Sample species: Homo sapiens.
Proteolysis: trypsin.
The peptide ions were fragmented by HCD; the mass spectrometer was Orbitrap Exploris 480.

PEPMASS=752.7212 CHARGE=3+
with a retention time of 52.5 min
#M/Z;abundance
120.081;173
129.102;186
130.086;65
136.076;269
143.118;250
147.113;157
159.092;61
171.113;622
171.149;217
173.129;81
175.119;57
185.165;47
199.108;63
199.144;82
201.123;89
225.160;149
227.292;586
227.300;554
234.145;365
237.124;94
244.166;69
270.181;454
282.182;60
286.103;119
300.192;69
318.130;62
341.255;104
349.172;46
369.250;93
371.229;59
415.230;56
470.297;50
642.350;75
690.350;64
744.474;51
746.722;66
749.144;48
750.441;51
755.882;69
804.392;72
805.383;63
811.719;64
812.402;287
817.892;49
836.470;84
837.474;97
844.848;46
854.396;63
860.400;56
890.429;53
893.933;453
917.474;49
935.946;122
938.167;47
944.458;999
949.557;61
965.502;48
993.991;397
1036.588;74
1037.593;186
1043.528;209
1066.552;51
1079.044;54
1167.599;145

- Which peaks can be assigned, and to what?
  120.081: imm F; 129.102: y1-H2O; 130.086: y1-NH3; 136.076: imm Y; 143.118: a2; 147.113: y1; 171.113: b2; 171.149: int VV-CO; 173.129: int VT-CO; 199.144: int VV; 201.123: int VT; 234.145: y2; 270.181: b3; 282.182: int VVT-H2O; 300.192: int VVT; 341.255: a4; 349.172: y3; 369.250: b4; 371.229: int AVVT; 470.297: b5; 746.722: parent-H2O+++; 812.402: y14++; 836.470: y7; 893.933: y15++; 935.946: y16-NH3++; 944.458: y16++; 965.502: y8; 993.991: y17++; 1043.528: y18++; 1066.552: y9; 1079.044: y19++; 1167.599: y10

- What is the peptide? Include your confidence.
  VAVVTYNNEVTTEIRFADSK - 99%

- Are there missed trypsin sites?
  It contains 1, located after R15.

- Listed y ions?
  y1, y2, y3, y7, y8, y9, y10, y14, y15, y16, y17, y18 and y19.

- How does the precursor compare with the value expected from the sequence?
  Calculated m/z: 752.7217; error: -0.7 ppm.